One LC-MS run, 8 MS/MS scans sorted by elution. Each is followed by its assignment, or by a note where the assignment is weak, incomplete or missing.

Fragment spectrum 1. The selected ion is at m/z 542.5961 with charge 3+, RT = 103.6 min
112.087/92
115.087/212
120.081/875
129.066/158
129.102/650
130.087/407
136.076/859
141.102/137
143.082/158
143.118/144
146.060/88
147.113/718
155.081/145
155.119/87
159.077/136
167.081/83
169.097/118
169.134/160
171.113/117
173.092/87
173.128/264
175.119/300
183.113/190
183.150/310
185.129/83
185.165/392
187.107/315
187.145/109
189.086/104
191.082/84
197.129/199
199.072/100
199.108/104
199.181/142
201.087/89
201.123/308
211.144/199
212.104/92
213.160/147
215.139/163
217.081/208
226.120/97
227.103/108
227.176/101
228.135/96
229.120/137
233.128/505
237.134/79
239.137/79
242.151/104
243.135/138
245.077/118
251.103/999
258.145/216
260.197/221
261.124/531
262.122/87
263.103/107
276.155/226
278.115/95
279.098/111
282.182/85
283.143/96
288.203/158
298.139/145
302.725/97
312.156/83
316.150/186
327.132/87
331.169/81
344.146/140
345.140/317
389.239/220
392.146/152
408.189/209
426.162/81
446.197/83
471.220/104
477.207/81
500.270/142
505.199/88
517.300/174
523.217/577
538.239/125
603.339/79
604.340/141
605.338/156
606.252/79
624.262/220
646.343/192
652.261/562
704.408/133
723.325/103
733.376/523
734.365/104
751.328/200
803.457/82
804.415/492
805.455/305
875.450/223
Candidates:
* PYFDEVAASEQLEK, probability 99%
Backbone bonds with an ion: 12 of 13
Fragment ions:
120.081: imm F
129.102: y1-H2O
130.087: y1-NH3
136.076: imm Y
147.113: y1
233.128: a2
242.151: int. VAA
258.145: y2-H2O
261.124: b2
276.155: y2
327.132: int. SEQ-H2O
344.146: int. DEV
345.140: int. SEQ
389.239: y3
392.146: int. FDE
408.189: b3
500.270: y4-NH3
505.199: b4-H2O
517.300: y4
523.217: b4
624.262: a5
646.343: y5
652.261: b5
733.376: y6
751.328: b6
804.415: y7
875.450: y8

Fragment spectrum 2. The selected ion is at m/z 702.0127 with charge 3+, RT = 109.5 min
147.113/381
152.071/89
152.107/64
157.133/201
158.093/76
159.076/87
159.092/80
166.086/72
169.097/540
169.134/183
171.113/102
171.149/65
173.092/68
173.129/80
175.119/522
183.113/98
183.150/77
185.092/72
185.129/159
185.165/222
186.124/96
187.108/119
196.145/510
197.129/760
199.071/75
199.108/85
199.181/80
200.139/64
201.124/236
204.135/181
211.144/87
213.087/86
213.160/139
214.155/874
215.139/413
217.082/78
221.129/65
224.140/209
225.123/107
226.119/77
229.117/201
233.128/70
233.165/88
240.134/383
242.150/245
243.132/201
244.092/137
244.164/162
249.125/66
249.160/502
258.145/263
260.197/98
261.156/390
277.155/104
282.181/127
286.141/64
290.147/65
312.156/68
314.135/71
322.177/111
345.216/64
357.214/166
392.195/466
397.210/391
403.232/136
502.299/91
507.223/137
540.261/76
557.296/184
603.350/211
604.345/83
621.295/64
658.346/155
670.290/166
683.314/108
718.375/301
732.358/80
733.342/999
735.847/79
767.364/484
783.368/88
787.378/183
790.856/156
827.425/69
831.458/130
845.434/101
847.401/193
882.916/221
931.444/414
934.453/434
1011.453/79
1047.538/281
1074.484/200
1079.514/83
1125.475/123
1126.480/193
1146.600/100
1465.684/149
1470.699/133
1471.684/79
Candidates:
* QLPAIDPADRQDIYDMGGK as its M+1 isotope, probability 99%
Backbone bonds with an ion: 12 of 18
Fragment ions:
147.113: y1
186.124: y2-H2O
187.108: y2-NH3
204.135: y2
214.155: a2
224.140: b2-H2O
225.123: b2-NH3
242.150: b2
261.156: y3
282.181: int. LPA
322.177: b3-NH3
392.195: y4
397.210: int. PAID
507.223: y5
621.295: y17+++
670.290: y6
683.314: int. PADRQD
718.375: b7-NH3
733.342: y13++
783.368: y7
790.856: y14++
847.401: y15++
882.916: y16++
931.444: y17++
1465.684: y13

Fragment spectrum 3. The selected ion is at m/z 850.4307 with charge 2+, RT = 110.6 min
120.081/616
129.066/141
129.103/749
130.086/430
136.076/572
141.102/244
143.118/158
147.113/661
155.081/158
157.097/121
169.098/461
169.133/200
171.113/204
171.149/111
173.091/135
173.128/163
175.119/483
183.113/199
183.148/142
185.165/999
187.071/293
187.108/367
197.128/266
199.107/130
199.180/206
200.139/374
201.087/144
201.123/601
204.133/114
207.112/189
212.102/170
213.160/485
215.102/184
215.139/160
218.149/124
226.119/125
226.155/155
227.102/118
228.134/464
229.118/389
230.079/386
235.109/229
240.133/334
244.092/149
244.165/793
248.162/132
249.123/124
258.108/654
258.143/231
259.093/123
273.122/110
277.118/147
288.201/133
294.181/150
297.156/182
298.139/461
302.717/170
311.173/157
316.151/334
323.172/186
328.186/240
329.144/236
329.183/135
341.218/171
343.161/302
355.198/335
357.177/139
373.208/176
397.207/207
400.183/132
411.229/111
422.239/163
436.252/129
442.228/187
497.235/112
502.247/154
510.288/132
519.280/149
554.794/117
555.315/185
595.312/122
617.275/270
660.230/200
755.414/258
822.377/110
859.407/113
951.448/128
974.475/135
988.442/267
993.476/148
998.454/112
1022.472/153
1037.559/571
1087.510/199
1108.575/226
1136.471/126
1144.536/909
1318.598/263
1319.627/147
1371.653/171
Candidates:
* LVDNLGVEELDEEPK as its M+1 isotope, probability 99%
Backbone bonds with an ion: 12 of 14
Fragment ions:
129.103: y1-H2O
130.086: y1-NH3
147.113: y1
185.165: a2
213.160: b2
226.155: y2-H2O
244.165: y2
328.186: b3
329.144: int. VDN
343.161: int. DNL
355.198: y3-H2O
373.208: y3
400.183: int. DNLG
442.228: b4
502.247: y4
555.315: b5
595.312: b6-NH3
617.275: y5
859.407: y7
988.442: y8
1087.510: y9
1144.536: y10
1371.653: y12

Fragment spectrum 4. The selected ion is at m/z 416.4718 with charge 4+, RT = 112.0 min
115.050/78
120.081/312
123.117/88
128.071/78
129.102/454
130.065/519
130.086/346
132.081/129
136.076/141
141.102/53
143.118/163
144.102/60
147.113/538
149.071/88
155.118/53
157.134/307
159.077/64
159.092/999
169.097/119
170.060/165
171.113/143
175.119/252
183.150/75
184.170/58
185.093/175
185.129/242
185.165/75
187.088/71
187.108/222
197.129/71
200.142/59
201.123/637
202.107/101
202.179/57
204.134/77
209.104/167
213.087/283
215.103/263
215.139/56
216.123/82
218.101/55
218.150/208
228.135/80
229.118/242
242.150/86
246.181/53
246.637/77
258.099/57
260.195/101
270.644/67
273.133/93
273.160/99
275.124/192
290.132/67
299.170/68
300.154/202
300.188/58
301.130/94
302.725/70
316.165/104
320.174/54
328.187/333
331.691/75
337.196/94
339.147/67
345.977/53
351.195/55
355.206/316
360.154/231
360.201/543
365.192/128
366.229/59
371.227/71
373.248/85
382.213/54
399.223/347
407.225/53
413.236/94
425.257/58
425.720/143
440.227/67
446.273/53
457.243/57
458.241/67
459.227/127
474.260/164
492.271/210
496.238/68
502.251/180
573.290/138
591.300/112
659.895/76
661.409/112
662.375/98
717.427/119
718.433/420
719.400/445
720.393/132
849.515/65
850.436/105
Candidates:
* VDIAINWMGGLHHAK as its M+1 isotope, probability 99%
Backbone bonds with an ion: 10 of 14
Fragment ions:
129.102: y1-H2O
130.086: y1-NH3
147.113: y1
159.092: imm W
187.108: a2
201.123: y2-NH3
215.103: b2
218.150: y2
228.135: int. GGL
246.637: y4++
299.170: int. AIN
300.154: int. DIA
300.188: a3
328.187: b3
331.691: y6++
337.196: y3-H2O
355.206: y3
360.201: y7++
365.192: int. GGLH
371.227: a4
399.223: b4
425.720: y8++
474.260: y4-H2O
492.271: y4
662.375: y6
719.400: y7
850.436: y8

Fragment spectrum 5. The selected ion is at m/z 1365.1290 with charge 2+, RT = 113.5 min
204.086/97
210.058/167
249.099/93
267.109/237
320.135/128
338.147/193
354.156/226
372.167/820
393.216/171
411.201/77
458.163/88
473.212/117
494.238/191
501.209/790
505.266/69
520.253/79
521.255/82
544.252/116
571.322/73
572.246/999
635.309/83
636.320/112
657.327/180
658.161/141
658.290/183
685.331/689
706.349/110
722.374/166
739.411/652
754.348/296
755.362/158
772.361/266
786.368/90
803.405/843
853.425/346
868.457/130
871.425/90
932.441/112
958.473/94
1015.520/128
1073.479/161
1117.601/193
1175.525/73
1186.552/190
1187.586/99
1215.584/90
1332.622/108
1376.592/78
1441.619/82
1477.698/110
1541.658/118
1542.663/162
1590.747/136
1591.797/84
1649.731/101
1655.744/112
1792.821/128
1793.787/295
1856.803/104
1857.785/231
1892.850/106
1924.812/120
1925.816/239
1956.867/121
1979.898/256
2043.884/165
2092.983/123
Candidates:
* AYHEALSVSDITN[+0.9840]SC[+57.0215]FEPANQM[+15.9949]VK as its M+1 isotope, probability 70%
* AYHEALSVSDITNSC[+57.0215]FEPANQM[+15.9949]VK as its M+2 isotope, probability 20%
Either deamidation, or the instrument picked a heavier isotope.
Fragment ions (first sequence):
249.099: int. HE-H2O
267.109: int. HE
320.135: int. HEA-H2O
338.147: int. HEA
354.156: b3-H2O
372.167: b3
393.216: y3
411.201: int. PANQ
473.212: a4
501.209: b4
544.252: a5
571.322: y5-CH4SO
572.246: b5
635.309: y5
685.331: b6
706.349: y6
739.411: y7-CH4SO
754.348: b7-H2O
772.361: b7
786.368: y7-NH3
803.405: y7
853.425: b8-H2O
871.425: b8
932.441: y8
958.473: b9
1015.520: y9-CH4SO
1073.479: b10
1186.552: b11
1332.622: precursor-CH4SO++
1441.619: y12
1542.663: y13
1649.731: b15
1655.744: y14
1793.787: y16-CH4SO
1857.785: y16
1925.816: b17
1956.867: y17
1979.898: y18-CH4SO
2043.884: y18
2092.983: y19-CH4SO

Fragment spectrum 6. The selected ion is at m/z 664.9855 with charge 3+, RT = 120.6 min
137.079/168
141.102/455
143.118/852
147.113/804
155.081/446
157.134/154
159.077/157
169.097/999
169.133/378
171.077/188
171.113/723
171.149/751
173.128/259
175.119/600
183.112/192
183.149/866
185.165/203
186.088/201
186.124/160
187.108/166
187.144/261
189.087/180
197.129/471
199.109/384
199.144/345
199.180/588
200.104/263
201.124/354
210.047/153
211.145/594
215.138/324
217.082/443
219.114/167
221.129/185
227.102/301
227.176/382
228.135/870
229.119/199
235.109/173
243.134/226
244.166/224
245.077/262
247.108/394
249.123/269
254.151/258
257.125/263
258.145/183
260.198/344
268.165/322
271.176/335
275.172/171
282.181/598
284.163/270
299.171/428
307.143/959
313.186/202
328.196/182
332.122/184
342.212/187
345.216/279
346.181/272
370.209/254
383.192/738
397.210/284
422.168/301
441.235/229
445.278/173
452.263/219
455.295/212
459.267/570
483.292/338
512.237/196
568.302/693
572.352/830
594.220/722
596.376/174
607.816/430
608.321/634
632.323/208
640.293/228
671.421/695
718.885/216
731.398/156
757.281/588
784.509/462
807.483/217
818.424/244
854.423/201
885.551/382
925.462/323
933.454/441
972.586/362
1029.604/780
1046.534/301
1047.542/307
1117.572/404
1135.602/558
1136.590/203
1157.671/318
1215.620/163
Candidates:
* ILAQGIPGLDEQYGDDC[+57.0215]K as its M+1 isotope, probability 90%
Backbone bonds with an ion: 8 of 17
Fragment ions:
147.113: y1
199.180: a2
227.176: b2
307.143: y2
422.168: y3
455.295: a5
483.292: b5
594.220: y5
596.376: b6
757.281: y6

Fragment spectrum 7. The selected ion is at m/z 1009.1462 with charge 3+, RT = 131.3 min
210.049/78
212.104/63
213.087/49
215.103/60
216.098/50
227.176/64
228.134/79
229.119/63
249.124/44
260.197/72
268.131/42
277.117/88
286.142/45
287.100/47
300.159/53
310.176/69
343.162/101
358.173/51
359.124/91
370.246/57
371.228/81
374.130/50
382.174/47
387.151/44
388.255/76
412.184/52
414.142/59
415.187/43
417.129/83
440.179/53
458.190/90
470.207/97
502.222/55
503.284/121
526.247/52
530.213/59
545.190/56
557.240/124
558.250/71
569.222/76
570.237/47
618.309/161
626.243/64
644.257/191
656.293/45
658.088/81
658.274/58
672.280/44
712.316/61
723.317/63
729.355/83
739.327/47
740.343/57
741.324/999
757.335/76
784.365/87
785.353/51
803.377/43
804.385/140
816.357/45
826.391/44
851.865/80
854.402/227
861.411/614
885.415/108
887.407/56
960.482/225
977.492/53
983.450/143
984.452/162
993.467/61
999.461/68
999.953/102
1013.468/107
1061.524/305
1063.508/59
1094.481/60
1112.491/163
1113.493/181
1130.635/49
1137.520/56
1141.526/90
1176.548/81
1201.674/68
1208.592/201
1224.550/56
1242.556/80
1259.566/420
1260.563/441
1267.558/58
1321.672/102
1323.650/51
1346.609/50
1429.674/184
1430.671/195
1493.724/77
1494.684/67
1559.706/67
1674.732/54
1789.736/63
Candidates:
* SPHTTM[+15.9949]ITGAQTSSNGDLFTVGWDDQLK as its M+2 isotope, probability 85%
* SP[+15.9949]HTTMITGAQTSSNGDLFTVGWDDQLK as its M+2 isotope, probability 5%
The peaks do not settle the modification site.
Backbone bonds with an ion: 17 of 27
Fragment ions (first sequence):
212.104: b4++
260.197: y2
286.142: int. GDL
287.100: int. NGD
358.173: int. TGAQ
370.246: y3-H2O
371.228: y3-NH3
374.130: int. SNGD
388.255: y3
503.284: y4
618.309: y5
656.293: b13-H2O++
757.335: b15-NH3++
784.365: b7
785.353: b16-H2O++
804.385: y6
851.865: b17++
861.411: y7
885.415: b8
960.482: y8
1013.468: b10
1061.524: y9
1141.526: b11
1208.592: y10
1224.550: b12-H2O
1242.556: b12
1321.672: y11
1493.724: y13

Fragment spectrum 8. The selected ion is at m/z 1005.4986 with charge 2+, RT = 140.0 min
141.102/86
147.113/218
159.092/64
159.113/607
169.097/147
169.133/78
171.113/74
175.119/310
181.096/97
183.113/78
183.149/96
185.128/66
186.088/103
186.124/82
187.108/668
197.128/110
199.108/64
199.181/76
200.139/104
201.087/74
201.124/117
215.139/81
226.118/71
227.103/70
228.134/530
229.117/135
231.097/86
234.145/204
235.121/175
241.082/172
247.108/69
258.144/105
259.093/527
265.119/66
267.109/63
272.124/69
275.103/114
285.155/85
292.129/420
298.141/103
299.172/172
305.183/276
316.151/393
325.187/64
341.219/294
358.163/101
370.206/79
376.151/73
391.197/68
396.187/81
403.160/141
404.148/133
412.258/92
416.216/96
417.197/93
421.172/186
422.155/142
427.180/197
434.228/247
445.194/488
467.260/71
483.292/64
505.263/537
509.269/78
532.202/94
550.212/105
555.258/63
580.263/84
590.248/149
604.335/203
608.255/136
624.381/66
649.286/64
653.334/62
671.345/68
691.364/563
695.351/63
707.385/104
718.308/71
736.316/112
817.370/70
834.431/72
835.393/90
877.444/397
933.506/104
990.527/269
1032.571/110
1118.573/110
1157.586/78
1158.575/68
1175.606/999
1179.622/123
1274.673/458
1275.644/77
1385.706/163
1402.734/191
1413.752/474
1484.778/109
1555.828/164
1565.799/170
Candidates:
* SVEEYQVGQLWSVAEASK, probability 99%
Backbone bonds with an ion: 15 of 17
Fragment ions:
147.113: y1
159.092: imm W
159.113: a2
169.097: b2-H2O
171.113: int. VA
186.088: int. GQ
187.108: b2
200.139: int. QV-CO
201.087: int. AE
201.124: int. VE-CO
228.134: int. QV
229.117: int. VE
231.097: int. EE-CO
234.145: y2
241.082: int. EE-H2O
258.144: int. SVA
259.093: int. EE
272.124: int. AEA
285.155: int. QVG
292.129: int. YQ
298.141: b3-H2O
299.172: int. GQL
305.183: y3
316.151: b3
358.163: int. VEE
391.197: int. YQV
403.160: int. EYQ-H2O
404.148: int. EEY-H2O
416.216: y4-H2O
417.197: y4-NH3
421.172: int. EYQ
422.155: int. EEY
427.180: b4-H2O
434.228: y4
445.194: b4
505.263: y5
550.212: int. EEYQ
580.263: a5
590.248: b5-H2O
604.335: y6
608.255: b5
691.364: y7
718.308: b6-H2O
736.316: b6
817.370: b7-H2O
877.444: y8
990.527: y9
1157.586: y11-H2O
1158.575: y11-NH3
1175.606: y11
1274.673: y12
1385.706: y13-NH3
1402.734: y13
1565.799: y14

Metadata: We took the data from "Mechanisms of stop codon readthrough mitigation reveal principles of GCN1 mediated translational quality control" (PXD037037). Species listed for the study: Caenorhabditis elegans and Homo sapiens. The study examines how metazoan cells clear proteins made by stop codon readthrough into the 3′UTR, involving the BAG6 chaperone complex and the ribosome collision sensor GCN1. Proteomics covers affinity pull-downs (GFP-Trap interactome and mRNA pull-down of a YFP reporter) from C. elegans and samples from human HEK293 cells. Digestion was done with trypsin. Fragmentation by HCD; spectra measured on Q Exactive HF.